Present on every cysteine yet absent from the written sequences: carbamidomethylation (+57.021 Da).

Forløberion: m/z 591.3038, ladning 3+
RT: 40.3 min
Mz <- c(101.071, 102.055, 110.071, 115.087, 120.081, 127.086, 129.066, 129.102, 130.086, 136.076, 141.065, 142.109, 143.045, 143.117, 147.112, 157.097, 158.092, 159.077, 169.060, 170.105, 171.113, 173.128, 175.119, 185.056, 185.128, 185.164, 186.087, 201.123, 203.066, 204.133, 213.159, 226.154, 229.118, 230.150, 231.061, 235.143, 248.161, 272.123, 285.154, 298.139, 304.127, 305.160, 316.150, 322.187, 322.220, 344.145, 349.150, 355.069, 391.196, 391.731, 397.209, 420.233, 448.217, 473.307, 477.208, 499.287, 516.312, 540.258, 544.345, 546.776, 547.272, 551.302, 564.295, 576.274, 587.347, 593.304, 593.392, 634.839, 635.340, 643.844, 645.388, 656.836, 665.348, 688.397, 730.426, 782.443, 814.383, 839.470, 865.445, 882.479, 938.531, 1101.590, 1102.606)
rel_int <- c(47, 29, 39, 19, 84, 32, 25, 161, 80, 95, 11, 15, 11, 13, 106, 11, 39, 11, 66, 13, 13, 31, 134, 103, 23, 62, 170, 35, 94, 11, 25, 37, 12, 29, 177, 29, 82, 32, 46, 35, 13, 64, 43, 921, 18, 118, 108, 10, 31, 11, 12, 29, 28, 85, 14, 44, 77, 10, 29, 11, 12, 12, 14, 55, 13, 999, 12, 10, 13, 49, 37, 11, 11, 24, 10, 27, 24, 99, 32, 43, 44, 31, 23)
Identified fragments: none made
Suggested sequence: no reliable match
Neutral mass: 1770.890 Da

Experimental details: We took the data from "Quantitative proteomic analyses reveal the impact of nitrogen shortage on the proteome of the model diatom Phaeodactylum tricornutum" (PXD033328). The sample material stems from Phaeodactylum tricornutum. Conditions of this sample: strain: Pt1 CCMP2561; material: cells; time: 7 days. Peptides were produced with trypsin as the protease. Note that the data were acquired on Q Exactive HF with HCD fragmentation.